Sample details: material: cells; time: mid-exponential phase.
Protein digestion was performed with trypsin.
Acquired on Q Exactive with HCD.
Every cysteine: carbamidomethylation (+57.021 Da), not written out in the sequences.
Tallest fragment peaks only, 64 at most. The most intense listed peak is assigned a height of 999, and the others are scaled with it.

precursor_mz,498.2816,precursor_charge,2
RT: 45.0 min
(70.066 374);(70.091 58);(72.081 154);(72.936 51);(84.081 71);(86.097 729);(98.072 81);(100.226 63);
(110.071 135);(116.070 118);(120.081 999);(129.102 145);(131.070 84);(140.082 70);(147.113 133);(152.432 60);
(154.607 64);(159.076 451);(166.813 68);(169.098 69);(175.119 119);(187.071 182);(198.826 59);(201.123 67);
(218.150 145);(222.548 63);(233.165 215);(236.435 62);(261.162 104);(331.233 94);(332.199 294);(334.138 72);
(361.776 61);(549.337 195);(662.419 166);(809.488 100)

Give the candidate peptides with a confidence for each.
DAFIAFIAK
ID confidence: almost certain, 99%

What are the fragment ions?
147.113 is y1, 218.150 is y2, 331.233 is y3, 549.337 is y5, 662.419 is y6, 809.488 is y7, 187.071 is b2, 334.138 is b3, 129.102 is y1-H2O, 201.123 is y2-NH3, 159.076 is a2, 84.081 is immonium K-NH3, 86.097 is immonium L/I, 120.081 is immonium F

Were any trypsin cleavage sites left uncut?
It has none.

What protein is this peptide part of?
Phosphoglucomutase/phosphomannomutase, alpha/beta/alpha domain II (HMP0721_0453, E6MEM0, Pseudoramibacter alactolyticus), residues 277 to 285.

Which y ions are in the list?
y1, y2, y3, y5, y6 and y7.

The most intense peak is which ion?
Ion immonium F is the peak at m/z 120.081: the immonium ion of phenylalanine.